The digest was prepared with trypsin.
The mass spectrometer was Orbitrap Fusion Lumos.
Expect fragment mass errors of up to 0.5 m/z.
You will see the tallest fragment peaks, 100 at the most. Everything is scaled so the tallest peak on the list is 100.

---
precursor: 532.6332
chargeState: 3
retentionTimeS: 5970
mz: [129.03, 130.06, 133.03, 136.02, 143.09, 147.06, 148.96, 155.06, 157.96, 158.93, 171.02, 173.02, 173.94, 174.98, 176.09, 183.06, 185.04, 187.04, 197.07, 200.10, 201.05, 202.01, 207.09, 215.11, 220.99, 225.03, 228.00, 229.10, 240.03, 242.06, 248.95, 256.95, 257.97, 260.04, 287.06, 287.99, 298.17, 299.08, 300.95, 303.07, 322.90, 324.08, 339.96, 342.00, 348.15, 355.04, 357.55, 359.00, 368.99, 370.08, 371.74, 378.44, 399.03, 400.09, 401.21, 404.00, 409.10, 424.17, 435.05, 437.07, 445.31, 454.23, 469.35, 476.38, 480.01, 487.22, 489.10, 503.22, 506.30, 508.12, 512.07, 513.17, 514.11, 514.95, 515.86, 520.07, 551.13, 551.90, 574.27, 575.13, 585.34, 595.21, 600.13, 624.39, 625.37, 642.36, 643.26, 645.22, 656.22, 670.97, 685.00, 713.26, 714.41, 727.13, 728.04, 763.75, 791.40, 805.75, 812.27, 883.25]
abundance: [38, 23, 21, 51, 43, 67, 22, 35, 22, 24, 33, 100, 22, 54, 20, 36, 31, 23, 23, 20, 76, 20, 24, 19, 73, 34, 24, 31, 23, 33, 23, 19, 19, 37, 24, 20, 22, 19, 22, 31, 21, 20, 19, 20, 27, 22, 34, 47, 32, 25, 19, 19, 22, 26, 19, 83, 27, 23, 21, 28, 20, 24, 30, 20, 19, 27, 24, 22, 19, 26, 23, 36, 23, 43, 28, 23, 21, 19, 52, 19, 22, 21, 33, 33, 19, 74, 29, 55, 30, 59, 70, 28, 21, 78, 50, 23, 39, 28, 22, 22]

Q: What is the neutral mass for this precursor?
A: First m/z − 1.00728, then × 3: 1594.878 Da.

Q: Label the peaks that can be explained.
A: 147.06 y1 +K | 260.04 y2 +I | 359.00 y3 +V | 487.22 y4 +Q | 600.13 y5 +L | 201.05 b2 +AE | 883.25 b8 | 129.03 y1-18 | 242.06 y2-18 | 173.02 a2 | 713.26 b6 or y6

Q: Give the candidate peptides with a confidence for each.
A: AEM(+15.99)LDHAVLLQVIK, probability 99%

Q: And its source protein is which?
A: Solute carrier family 38 member 10 (SLC38A10, Q9HBR0), residues 693 to 706.

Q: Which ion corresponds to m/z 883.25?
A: m/z 883.25 is assigned as b8, that is, the first 8 residues (AEMLDHAV), charge 1+.

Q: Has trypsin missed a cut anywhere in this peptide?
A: No missed sites.

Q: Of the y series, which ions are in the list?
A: y1, y2, y3, y4 and y5.